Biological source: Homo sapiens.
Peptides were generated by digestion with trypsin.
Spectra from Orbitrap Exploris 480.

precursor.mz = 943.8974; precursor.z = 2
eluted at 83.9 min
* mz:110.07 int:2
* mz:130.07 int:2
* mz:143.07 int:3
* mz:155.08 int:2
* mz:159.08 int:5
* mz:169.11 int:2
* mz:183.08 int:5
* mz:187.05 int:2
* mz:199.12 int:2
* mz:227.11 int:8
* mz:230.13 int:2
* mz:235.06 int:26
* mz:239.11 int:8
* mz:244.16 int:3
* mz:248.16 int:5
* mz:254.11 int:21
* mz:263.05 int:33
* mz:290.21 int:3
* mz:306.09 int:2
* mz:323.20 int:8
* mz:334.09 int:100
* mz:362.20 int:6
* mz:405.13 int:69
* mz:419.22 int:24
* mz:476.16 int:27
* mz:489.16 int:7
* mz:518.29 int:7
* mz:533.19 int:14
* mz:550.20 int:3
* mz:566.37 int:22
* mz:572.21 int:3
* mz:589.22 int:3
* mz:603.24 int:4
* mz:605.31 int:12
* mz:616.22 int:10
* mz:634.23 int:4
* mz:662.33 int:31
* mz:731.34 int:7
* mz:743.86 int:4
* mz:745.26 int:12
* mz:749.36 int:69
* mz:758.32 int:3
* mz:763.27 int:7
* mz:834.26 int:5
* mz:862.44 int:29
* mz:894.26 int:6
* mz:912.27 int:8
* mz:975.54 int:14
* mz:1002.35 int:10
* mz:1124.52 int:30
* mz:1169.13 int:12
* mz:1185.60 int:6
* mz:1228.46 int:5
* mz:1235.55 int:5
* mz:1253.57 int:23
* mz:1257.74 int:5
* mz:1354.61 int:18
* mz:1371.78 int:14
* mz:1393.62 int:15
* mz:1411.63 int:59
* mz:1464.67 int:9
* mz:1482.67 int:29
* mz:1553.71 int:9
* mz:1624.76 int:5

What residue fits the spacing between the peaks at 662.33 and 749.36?
For a gap of 87.03, the match is serine (S), with residue mass 87.03.

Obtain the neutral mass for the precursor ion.
The expression (m/z − 1.00728) × 2 evaluates to 1885.780 Da.

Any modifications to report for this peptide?
Yes. Reportable: an acetaldehyde adduct on the N-terminus, methylthio (MMTS) blocking on C2 and methylthio (MMTS) blocking on C9.

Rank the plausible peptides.
[Delta:H(2)C(2)]-SC[Methylthio]AAAGTEC[Methylthio]LISGWGNTK
Confidence: 90%
Other possibilities: none in contention

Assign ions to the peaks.
248.16 [y2]; 362.20 [y3]; 419.22 [y4]; 605.31 [y5]; 662.33 [y6]; 749.36 [y7]; 862.44 [y8]; 1124.52 [y10]; 1253.57 [y11]; 1354.61 [y12]; 1411.63 [y13]; 1482.67 [y14]; 1553.71 [y15]; 263.05 [b2]; 334.09 [b3]; 405.13 [b4]; 476.16 [b5]; 533.19 [b6]; 634.23 [b7]; 763.27 [b8]; 912.27 [b9]; 1235.55 [y11-H2O]; 1393.62 [y13-H2O]; 1464.67 [y14-H2O]; 616.22 [b7-H2O]; 745.26 [b8-H2O]; 894.26 [b9-H2O]; 235.06 [a2]; 306.09 [a3]